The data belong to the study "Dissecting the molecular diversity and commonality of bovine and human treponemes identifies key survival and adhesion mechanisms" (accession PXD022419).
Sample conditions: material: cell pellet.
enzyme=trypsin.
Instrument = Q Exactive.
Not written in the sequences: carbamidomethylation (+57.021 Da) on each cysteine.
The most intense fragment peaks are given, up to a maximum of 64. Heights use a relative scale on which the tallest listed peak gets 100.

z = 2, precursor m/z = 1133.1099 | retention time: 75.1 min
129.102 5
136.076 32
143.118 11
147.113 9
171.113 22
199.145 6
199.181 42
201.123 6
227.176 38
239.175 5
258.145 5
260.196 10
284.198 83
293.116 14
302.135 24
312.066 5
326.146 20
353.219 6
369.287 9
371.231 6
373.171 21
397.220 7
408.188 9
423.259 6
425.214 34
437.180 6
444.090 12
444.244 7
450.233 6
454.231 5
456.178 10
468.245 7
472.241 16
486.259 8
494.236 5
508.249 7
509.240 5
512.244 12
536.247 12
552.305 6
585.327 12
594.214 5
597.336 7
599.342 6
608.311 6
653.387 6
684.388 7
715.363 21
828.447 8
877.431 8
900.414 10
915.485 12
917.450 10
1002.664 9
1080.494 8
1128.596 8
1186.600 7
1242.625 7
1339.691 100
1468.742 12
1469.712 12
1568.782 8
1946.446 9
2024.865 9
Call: ILGLSDVVEPGGNVSLYEYIK
Estimated confidence: 0.98
Elemental formula: C104H165N23O33; Error: +5.0 ppm; Explained intensity: 69%; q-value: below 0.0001; Stretches of unproven order: L4-D6, N13-V14
Labelled peaks:
129.102 5 y1-H2O
136.076 32 imm. Y
143.118 11 internal LG-CO
147.113 9 y1
171.113 22 internal LG
199.145 6 internal VV
199.181 42 a2
201.123 6 internal LS
227.176 38 b2
239.175 5 none
258.145 5 internal GLS
260.196 10 y2
284.198 83 b3
293.116 14 internal YE
302.135 24 internal SDV
312.066 5 none
326.146 20 internal PGGN
353.219 6 none
369.287 9 none
371.231 6 internal LGLS
373.171 21 internal GLSD
397.220 7 none
408.188 9 none
423.259 6 y3
425.214 34 internal PGGNV
437.180 6 none
444.090 12 none
444.244 7 none
450.233 6 none
454.231 5 none
456.178 10 internal YEY
468.245 7 none
472.241 16 none
486.259 8 none
494.236 5 none
508.249 7 none
509.240 5 none
512.244 12 internal PGGNVS
536.247 12 none
552.305 6 y4
585.327 12 none
594.214 5 none
597.336 7 none
599.342 6 b6
608.311 6 none
653.387 6 none
684.388 7 none
715.363 21 y5
828.447 8 y6
877.431 8 none
900.414 10 none
915.485 12 y7
917.450 10 none
1002.664 9 none
1080.494 8 none
1128.596 8 y9
1186.600 7 none
1242.625 7 y11
1339.691 100 y12
1468.742 12 y13
1469.712 12 none
1568.782 8 none
1946.446 9 none
2024.865 9 none